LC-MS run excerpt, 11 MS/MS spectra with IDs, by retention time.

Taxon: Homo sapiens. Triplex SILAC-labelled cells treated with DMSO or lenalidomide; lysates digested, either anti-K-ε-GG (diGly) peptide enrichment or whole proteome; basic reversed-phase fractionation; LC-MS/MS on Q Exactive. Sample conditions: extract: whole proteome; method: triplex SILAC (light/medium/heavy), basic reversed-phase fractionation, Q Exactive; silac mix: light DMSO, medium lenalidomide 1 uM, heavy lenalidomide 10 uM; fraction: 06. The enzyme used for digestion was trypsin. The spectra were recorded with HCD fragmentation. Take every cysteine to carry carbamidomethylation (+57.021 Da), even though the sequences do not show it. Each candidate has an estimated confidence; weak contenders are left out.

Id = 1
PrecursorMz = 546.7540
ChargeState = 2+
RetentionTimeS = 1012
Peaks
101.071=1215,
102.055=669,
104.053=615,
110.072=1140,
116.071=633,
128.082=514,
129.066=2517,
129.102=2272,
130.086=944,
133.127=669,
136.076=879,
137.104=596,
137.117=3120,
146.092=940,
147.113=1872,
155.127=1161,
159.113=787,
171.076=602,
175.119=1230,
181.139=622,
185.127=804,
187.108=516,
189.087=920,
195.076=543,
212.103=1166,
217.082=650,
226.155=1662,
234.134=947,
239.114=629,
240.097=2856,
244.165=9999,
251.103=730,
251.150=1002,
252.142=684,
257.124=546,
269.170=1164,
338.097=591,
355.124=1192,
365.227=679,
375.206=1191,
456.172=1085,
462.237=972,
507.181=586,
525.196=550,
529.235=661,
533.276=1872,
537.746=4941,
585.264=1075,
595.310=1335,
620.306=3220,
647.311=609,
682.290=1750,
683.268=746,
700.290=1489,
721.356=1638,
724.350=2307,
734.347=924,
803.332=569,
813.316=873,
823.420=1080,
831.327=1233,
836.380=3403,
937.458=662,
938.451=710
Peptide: QQDTSASMPK, 99%
Explained intensity: 55%
Cleavages seen: 8 of 9
Precursor neutral mass: 1091.493 Da
Labelled peaks: 101.07 a1 | 104.05 imm M | 129.10 y1-H2O | 130.09 y1-NH3 | 147.11 y1 | 171.08 internal TS-H2O | 189.09 internal TS | 217.08 internal DT | 226.16 y2-H2O | 239.11 b2-H2O | 240.10 b2-NH3 | 244.17 y2 | 257.12 b2 | 355.12 b3-NH3 | 375.21 y3 | 456.17 b4-NH3 | 462.24 y4 | 533.28 y5 | 537.75 precursor-H2O(2+) | 620.31 y6 | 700.29 b7-H2O | 721.36 y7 | 831.33 b8-H2O | 836.38 y8

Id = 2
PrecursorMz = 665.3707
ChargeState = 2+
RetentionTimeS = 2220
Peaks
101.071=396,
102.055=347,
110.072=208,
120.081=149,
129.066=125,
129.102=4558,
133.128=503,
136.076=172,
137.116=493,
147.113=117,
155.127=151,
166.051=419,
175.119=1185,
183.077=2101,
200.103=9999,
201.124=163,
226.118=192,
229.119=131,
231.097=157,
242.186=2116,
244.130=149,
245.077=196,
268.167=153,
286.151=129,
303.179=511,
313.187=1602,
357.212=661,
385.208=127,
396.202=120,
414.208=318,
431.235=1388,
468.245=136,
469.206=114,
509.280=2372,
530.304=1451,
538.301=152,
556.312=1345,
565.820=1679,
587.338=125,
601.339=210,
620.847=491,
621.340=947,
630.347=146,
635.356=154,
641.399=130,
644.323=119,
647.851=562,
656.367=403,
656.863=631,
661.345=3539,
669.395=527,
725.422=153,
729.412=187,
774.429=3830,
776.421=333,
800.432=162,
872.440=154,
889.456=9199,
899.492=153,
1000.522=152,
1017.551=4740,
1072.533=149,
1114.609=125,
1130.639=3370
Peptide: AQLKDIMVQQR, 99%
Explained intensity: 84%
Cleavages seen: 9 of 10
Precursor neutral mass: 1328.727 Da
Labelled peaks: 101.07 imm Q | 175.12 y1 | 183.08 b2-NH3 | 200.10 b2 | 201.12 internal DI-CO | 229.12 internal DI | 242.19 internal LK | 244.13 internal KD | 286.15 y2-NH3 | 303.18 y2 | 313.19 b3 | 357.21 internal LKD | 414.21 y3-NH3 | 431.24 y3 | 509.28 y8(2+) | 530.30 y4 | 538.30 b5-H2O | 556.31 b5 | 565.82 y9(2+) | 620.85 y10-H2O(2+) | 621.34 y10-NH3(2+) | 641.40 a6 | 644.32 y5-NH3 | 656.37 precursor-H2O(2+) | 656.86 precursor-H2O(2+) M+1 | 661.35 y5 | 669.40 b6 | 774.43 y6 | 800.43 b7 | 889.46 y7 | 1000.52 y8-NH3 | 1017.55 y8 | 1130.64 y9

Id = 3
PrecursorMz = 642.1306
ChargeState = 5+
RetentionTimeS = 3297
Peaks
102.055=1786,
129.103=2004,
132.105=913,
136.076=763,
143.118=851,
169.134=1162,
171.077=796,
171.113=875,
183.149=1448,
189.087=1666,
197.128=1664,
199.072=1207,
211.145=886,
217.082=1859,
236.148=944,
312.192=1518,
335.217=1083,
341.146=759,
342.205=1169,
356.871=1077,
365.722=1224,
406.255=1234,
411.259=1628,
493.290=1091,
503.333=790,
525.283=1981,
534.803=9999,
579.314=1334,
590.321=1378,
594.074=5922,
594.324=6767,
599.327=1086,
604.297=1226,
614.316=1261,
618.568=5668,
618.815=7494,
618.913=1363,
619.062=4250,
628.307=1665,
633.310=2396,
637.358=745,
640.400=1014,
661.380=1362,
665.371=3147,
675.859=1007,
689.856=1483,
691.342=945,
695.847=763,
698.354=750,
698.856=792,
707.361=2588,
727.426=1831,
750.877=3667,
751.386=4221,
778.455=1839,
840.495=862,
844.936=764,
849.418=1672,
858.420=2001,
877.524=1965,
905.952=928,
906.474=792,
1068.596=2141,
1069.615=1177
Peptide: VPITPENPCKEIIGGTSESEPMLSHTVRK, 99%
Explained intensity: 43%
Cleavages seen: 15 of 28
Precursor neutral mass: 3205.617 Da
Labelled peaks: 102.06 imm E | 129.10 y1-H2O | 169.13 a2 | 197.13 b2 | 312.19 internal PIT | 341.15 internal PEN | 356.87 y9(3+) | 411.26 b4 | 503.33 y4 | 534.80 y9(2+) | 590.32 y10-H2O(2+) | 599.33 y10(2+) | 633.31 b11(2+) | 637.36 b6 | 640.40 y5 | 689.86 b12(2+) | 698.35 y12-H2O(2+) | 698.86 y12-NH3(2+) | 707.36 y12(2+) | 727.43 y6 | 750.88 y13(2+) | 751.39 b7 | 840.50 y7 | 844.94 b16-H2O(2+) | 849.42 y16-H2O(2+) | 858.42 y16(2+) | 905.95 y17-H2O(2+) | 1068.60 y9

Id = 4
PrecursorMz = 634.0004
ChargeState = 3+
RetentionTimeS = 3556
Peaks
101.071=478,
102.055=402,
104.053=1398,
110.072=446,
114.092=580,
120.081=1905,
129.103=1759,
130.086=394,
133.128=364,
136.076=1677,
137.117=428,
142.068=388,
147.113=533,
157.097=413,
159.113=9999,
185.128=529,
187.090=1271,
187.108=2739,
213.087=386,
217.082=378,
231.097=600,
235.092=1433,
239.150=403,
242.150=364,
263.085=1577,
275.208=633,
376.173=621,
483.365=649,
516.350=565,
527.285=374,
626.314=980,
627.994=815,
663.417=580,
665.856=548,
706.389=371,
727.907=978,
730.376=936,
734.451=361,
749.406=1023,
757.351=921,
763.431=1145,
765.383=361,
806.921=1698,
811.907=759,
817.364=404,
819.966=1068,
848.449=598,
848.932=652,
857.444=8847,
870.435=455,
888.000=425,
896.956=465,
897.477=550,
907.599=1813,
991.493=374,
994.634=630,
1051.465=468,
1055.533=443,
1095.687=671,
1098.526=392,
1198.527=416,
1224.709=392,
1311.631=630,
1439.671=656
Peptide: SVTDSIRDEYAFLQKK, 99%
Explained intensity: 55%
Cleavages seen: 8 of 15
Precursor neutral mass: 1898.979 Da
Labelled peaks: 101.07 imm Q | 102.06 imm E | 120.08 imm F | 129.10 y1-H2O | 130.09 y1-NH3 | 136.08 imm Y | 147.11 y1 | 159.11 a2 | 187.11 b2 | 217.08 internal TD | 242.15 internal LQ | 275.21 y2 | 516.35 y4 | 627.99 precursor-H2O(3+) | 663.42 y5 | 734.45 y6 | 749.41 y12(2+) | 806.92 y13(2+) | 848.93 y14-NH3(2+) | 857.44 y14(2+)

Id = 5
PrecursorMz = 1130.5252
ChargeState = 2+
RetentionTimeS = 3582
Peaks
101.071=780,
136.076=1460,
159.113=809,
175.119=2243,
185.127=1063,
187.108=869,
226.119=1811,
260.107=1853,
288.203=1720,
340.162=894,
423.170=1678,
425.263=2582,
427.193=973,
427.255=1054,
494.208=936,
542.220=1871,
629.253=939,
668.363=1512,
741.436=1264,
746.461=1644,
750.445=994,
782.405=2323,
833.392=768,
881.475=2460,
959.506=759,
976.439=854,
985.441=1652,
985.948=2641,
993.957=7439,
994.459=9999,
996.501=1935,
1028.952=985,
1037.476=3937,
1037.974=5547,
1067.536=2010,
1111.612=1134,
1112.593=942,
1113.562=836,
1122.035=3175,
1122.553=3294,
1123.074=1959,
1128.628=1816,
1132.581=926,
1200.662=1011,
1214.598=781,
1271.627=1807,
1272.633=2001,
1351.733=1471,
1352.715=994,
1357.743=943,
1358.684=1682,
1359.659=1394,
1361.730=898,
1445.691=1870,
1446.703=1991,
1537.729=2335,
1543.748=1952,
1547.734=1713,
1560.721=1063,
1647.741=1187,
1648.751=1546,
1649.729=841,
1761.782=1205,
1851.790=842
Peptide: SVSPQNSDSSGFADVNGWHLR, 99%
Explained intensity: 60%
Cleavages seen: 16 of 20
Precursor neutral mass: 2259.036 Da
Labelled peaks: 101.07 imm Q | 159.11 a2 | 175.12 y1 | 187.11 b2 | 288.20 y2 | 340.16 internal PQN | 425.26 y3 | 427.19 internal SPQN | 542.22 internal PQNSD | 629.25 internal PQNSDS | 668.36 y5 | 782.41 y6 | 881.48 y7 | 985.44 y18-NH3(2+) | 985.95 y18-NH3(2+) M+1 | 993.96 y18(2+) | 994.46 y18(2+) M+1 | 996.50 y8 | 1028.95 y19-NH3(2+) | 1037.48 y19(2+) | 1037.97 y19(2+) M+1 | 1067.54 y9 | 1214.60 y10 | 1271.63 y11 | 1272.63 y11 M+1 | 1445.69 y13 | 1446.70 y13 M+1 | 1560.72 y14 | 1647.74 y15 | 1648.75 y15 M+1 | 1761.78 y16

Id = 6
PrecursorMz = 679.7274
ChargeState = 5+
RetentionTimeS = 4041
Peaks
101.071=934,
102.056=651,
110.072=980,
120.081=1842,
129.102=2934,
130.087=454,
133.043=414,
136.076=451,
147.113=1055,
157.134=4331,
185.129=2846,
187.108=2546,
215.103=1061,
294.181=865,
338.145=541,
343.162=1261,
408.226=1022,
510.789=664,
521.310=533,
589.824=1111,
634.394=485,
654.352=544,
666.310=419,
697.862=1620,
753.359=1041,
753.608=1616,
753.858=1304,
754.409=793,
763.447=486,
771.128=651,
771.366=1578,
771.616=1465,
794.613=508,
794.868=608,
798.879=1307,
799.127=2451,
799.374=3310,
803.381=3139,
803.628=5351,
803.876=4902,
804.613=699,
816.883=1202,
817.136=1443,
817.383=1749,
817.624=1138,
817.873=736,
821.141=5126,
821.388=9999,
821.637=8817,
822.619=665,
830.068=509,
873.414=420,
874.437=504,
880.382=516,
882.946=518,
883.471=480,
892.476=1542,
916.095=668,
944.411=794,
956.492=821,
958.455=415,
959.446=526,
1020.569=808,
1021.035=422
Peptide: LAEAHQQECCQKFEQLSESAKEELINFK, 99%
Explained intensity: 30%
Cleavages seen: 16 of 27
Precursor neutral mass: 3393.601 Da
Labelled peaks: 101.07 imm Q | 102.06 imm E | 110.07 imm H | 120.08 imm F | 129.10 y1-H2O | 130.09 y1-NH3 | 133.04 imm C(cam) | 147.11 y1 | 157.13 a2 | 185.13 b2 | 294.18 y2 | 338.15 internal EAH | 408.23 y3 | 510.79 y8(2+) | 521.31 y4 | 589.82 y10(2+) | 634.39 y5 | 654.35 y11(2+) | 697.86 y12(2+) | 754.41 y13(2+) | 830.07 y20(3+) | 874.44 y15-NH3(2+) | 880.38 b14(2+) | 892.48 y7 | 944.41 b15(2+) | 956.49 y16(2+) | 958.46 y23(3+) | 1020.57 y8

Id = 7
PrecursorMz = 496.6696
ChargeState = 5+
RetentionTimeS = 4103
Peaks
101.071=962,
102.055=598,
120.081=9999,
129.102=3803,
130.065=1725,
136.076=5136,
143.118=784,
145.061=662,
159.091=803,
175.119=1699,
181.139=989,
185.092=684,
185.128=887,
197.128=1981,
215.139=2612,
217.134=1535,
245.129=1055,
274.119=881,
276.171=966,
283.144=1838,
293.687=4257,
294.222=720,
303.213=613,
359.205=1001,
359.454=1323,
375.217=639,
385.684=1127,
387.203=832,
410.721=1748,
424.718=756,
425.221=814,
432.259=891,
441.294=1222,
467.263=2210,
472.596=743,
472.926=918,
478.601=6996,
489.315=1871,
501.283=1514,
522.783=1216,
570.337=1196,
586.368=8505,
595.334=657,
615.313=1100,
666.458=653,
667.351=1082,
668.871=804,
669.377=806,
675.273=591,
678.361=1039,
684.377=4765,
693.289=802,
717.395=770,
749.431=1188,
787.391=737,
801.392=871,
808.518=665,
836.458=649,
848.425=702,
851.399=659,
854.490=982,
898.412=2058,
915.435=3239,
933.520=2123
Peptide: ELFKDWNIPFKQPSYPSVKR, 99%
Explained intensity: 61%
Cleavages seen: 10 of 19
Precursor neutral mass: 2478.312 Da
Labelled peaks: 101.07 imm Q | 102.06 a1 | 120.08 imm F | 136.08 imm Y | 159.09 imm W | 175.12 y1 | 185.09 internal PS | 215.14 a2 | 217.13 internal PF-CO | 245.13 internal PF | 276.17 internal FK | 293.69 y5(2+) | 303.21 y2 | 375.22 y6(2+) | 467.26 y8(2+) | 478.60 y12(3+) | 489.32 y4 | 501.28 internal PFKQ | 522.78 y9-NH3(2+) | 586.37 y5 | 595.33 y10(2+) | 615.31 b5-H2O | 668.87 y11(2+) | 669.38 y11(2+) M+1 | 717.40 y12(2+) | 749.43 y6 | 801.39 b6-H2O | 836.46 y7 | 915.44 b7-H2O | 933.52 y8

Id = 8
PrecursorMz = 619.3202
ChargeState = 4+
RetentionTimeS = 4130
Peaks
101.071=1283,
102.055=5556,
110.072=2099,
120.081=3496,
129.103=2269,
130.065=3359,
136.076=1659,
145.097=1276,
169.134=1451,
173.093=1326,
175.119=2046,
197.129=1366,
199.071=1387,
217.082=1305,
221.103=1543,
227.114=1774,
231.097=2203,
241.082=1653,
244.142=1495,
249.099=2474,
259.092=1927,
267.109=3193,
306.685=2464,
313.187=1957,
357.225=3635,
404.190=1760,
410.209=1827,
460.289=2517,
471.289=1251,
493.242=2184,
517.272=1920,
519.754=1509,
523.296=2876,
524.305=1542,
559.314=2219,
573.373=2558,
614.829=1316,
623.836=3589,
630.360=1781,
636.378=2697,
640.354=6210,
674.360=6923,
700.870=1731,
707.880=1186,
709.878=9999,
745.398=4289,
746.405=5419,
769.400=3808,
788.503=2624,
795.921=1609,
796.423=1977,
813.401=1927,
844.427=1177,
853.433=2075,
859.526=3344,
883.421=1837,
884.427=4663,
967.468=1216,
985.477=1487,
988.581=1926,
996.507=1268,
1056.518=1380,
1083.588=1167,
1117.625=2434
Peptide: SRLPWEDTAATEEEASKLTALR, 99%
Explained intensity: 62%
Cleavages seen: 15 of 21
Precursor neutral mass: 2473.252 Da
Labelled peaks: 102.06 imm E | 145.10 internal TA-CO | 173.09 internal TA | 175.12 y1 | 199.07 internal DT-H2O | 217.08 internal DT | 227.11 b2-NH3 | 231.10 internal TE | 241.08 internal EE-H2O | 244.14 b2 | 259.09 internal EE | 357.23 b3 | 460.29 y4 | 493.24 b8(2+) | 519.75 b9-H2O(2+) | 559.31 y10(2+) | 573.37 y5 | 614.83 y11-H2O(2+) | 623.84 y11(2+) | 640.35 b5 | 674.36 y12(2+) | 700.87 y13-H2O(2+) | 709.88 y13(2+) | 745.40 y14(2+) | 769.40 b6 | 788.50 y7 | 795.92 y15(2+) | 796.42 y15(2+) M+1 | 844.43 y16-H2O(2+) | 853.43 y16(2+) | 884.43 b7 | 967.47 b8-H2O | 985.48 b8 | 988.58 y9 | 1056.52 b9 | 1117.63 y10

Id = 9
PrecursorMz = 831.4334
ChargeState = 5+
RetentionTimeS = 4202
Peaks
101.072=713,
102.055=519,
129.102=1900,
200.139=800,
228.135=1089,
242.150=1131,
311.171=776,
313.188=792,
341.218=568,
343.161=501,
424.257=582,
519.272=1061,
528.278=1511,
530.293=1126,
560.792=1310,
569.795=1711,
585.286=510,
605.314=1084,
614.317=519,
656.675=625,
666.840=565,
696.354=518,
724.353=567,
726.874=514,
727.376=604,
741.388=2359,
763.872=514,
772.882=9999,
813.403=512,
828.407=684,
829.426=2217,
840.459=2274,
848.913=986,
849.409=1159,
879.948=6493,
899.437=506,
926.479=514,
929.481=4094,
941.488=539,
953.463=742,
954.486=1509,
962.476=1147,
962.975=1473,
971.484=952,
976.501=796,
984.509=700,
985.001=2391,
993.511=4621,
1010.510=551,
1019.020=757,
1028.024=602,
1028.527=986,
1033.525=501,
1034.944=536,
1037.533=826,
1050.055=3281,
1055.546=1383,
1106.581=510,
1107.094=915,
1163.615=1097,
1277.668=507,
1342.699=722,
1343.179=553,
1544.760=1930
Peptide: KINSSPNVNTTASGVEDLNIIQVTIPDDDNERLSKVEK, 90%
Explained intensity: 84%
Cleavages seen: 16 of 37
Precursor neutral mass: 4152.131 Da
Labelled peaks: 101.07 imm Q | 102.06 imm E | 129.10 y1-H2O | 200.14 internal IN-CO | 228.14 internal IN | 242.15 internal IQ | 311.17 internal PNV | 341.22 internal LNI | 343.16 internal DLN | 519.27 b10-H2O(2+) | 528.28 b10(2+) | 530.29 b5 | 569.80 b11-H2O(2+) | 605.31 b12-H2O(2+) | 614.32 b12(2+) | 666.84 y11(2+) | 724.35 y12(2+) | 726.87 b15-H2O(2+) | 727.38 b15-NH3(2+) | 741.39 b7 | 763.87 y13-H2O(2+) | 772.88 y13(2+) | 829.43 y14(2+) | 840.46 b8 | 848.91 b17-H2O(2+) | 849.41 b17-NH3(2+) | 879.95 y15(2+) | 929.48 y16(2+) | 962.48 b19-H2O(2+) | 962.98 b19-NH3(2+) | 971.48 b19(2+) | 984.51 y17-H2O(2+) | 985.00 y17-NH3(2+) | 993.51 y17(2+) | 1019.02 b20-H2O(2+) | 1028.02 b20(2+) | 1028.53 b20(2+) M+1 | 1033.53 y28(3+) | 1037.53 b10-H2O | 1050.06 y18(2+) | 1055.55 b10 | 1106.58 y19(2+) | 1163.62 y20(2+) | 1277.67 y22(2+) | 1544.76 y13

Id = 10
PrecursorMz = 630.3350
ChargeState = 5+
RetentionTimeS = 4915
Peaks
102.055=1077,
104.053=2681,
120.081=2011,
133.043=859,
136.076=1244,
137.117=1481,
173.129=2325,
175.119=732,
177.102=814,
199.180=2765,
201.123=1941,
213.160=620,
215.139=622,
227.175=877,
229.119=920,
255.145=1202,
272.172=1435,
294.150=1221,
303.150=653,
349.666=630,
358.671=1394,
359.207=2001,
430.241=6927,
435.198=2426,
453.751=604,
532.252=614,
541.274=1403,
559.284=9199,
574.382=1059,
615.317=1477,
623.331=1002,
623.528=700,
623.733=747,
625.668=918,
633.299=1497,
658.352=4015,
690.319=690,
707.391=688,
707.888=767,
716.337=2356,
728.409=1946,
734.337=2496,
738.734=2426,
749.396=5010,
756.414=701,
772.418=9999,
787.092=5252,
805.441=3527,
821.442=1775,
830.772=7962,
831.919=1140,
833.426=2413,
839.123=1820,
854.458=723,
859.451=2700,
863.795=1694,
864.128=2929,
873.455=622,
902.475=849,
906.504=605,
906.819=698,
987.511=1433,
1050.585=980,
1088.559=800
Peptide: YRDPTTVTTLRVPVFRPMDLMVEASPR, 99%
Explained intensity: 70%
Cleavages seen: 14 of 26
Precursor neutral mass: 3146.639 Da
Labelled peaks: 102.06 imm E | 104.05 imm M | 120.08 imm F | 136.08 imm Y | 173.13 internal TV-CO | 175.12 y1 | 201.12 internal TV | 215.14 internal TL | 229.12 internal DL | 255.15 y2-NH3 | 272.17 y2 | 358.67 b6-H2O(2+) | 359.21 y3 | 430.24 y4 | 435.20 b3 | 532.25 b4 | 541.27 y5-H2O | 559.28 y5 | 633.30 b5 | 658.35 y6 | 716.34 b6-H2O | 738.73 y19(3+) | 749.40 b19(3+) | 772.42 y20(3+) | 787.09 b20(3+) | 805.44 y21(3+) | 830.77 b21(3+) | 839.12 y22(3+) | 863.80 b22(3+) | 864.13 b22(3+) M+1 | 902.48 y8

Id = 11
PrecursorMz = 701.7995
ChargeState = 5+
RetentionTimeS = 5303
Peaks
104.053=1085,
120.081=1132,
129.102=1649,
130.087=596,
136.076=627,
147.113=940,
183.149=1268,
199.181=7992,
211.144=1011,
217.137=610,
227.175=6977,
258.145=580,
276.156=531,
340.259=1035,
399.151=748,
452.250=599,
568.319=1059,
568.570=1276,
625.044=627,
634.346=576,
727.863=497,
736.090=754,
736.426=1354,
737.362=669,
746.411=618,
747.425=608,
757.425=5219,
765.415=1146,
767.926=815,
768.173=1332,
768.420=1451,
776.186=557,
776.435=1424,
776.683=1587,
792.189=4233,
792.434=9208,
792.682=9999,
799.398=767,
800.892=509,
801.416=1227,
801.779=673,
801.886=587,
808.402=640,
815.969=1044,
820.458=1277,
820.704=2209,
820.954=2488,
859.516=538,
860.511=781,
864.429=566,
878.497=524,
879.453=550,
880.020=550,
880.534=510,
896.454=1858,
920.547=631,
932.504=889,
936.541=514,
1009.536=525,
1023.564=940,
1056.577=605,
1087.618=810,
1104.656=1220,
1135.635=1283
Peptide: IILPPEKELAMPGEDLKFNLILRQPM(ox)ILEK, 90%
Explained intensity: 35%
Cleavages seen: 10 of 29
Precursor neutral mass: 3503.961 Da
Labelled peaks: 104.05 imm M | 120.08 imm F | 129.10 y1-H2O | 130.09 y1-NH3 | 147.11 y1 | 199.18 a2 | 227.18 b2 | 258.15 y2-H2O | 276.16 y2 | 340.26 b3 | 399.15 internal PGED | 452.25 internal PPEK | 746.41 y6 | 757.43 y19(3+) | 815.97 y13(2+) | 880.02 y14(2+) | 920.55 b8 | 1023.56 y26(3+) | 1135.64 y19(2+)